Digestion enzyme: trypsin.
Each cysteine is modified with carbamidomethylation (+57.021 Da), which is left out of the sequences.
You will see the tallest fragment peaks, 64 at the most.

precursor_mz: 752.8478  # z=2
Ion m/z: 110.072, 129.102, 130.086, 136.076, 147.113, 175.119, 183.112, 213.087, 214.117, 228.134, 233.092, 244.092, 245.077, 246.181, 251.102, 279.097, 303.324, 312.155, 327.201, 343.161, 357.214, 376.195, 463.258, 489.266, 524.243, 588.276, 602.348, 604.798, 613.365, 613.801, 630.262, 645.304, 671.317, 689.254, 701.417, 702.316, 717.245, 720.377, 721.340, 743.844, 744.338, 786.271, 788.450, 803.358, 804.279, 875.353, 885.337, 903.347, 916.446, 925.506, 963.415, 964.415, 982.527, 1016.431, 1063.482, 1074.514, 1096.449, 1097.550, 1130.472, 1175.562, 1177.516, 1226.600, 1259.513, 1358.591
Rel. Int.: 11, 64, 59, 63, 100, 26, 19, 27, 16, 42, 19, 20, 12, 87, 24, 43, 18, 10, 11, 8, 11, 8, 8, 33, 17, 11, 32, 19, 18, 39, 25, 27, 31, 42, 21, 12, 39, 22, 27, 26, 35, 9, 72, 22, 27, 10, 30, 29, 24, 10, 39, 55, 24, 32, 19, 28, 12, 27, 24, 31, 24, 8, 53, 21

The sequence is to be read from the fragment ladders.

At charge 2+, a precursor m/z of 752.8478 gives a neutral mass of 1503.681 Da.

y ions, from the C-terminus, starting at water plus a proton (19.018):
y1 147.113: +128.095 = K
y2 246.181: +99.068 = V
y4 489.266: +243.085 = a gap, perhaps D + Q, or E + N, or G + W
y5 602.348: +113.082 = L/I
y6 701.417: +99.069 = V
y7 788.450: +87.033 = S
y8 925.506: +137.056 = H
y9 982.527: +57.021 = G
y10 1097.550: +115.023 = a mass that would fit D
y11 1226.600: +129.050 = E
Going from the last y ion to the whole peptide (MH+): 278.09 = a gap, perhaps D + Y, or M + M(+15.99)

Reading the b ions from the N-terminus, with a proton (1.007) as the start:
b2 279.097: +278.090 = a gap, perhaps D + Y, or F + M, or M + M(+15.99)
b? 717.245: +438.148 = unidentified residues
b? 804.279: +87.034 = S
b? 903.347: +99.068 = V
b? 1016.431: +113.084 = L/I
b? 1130.472: +114.041 = N
b? 1259.513: +129.041 = E
b? 1358.591: +99.078 = V
Mass difference, last b ion to MH+ minus H2O: 128.09 = K

These singly charged ions give only part of the sequence: [gap 278.090]E[gap 115.023]GHSVLNEVK. Leu and Ile weigh the same, so both are written L.

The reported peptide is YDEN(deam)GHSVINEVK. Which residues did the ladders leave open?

278.090 = YD (calculated 278.090)
115.023 = N(deam) (calculated 115.027)
Its calculated mass is 1503.684 Da, and the precursor gives 1503.681.

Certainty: 99%
Fragment assignments: y1 = 147.113, y2 = 246.181, y4 = 489.266, y5 = 602.348, y6 = 701.417, y7 = 788.450, y8 = 925.506, y8++ = 463.258, y9 = 982.527, y10 = 1097.550, y11 = 1226.600, y11++ = 613.801, y12++ = 671.317, b2 = 279.097, b6 = 717.245, b7 = 804.279, b8 = 903.347, b9 = 1016.431, b10 = 1130.472, b11 = 1259.513, b11++ = 630.262, b12 = 1358.591, y1-H2O = 129.102, y1-NH3 = 130.086, y3-H2O = 357.214, y11-H2O++ = 604.798, b7-H2O = 786.271, b8-H2O = 885.337, a2 = 251.102, a6 = 689.254, a8 = 875.353, precursor-H2O++ = 743.844, precursor-NH3++ = 744.338, int IN = 228.134, int NE = 244.092, int DE = 245.077, int VIN = 327.201, int NEV = 343.161, immonium H = 110.072, immonium Y = 136.076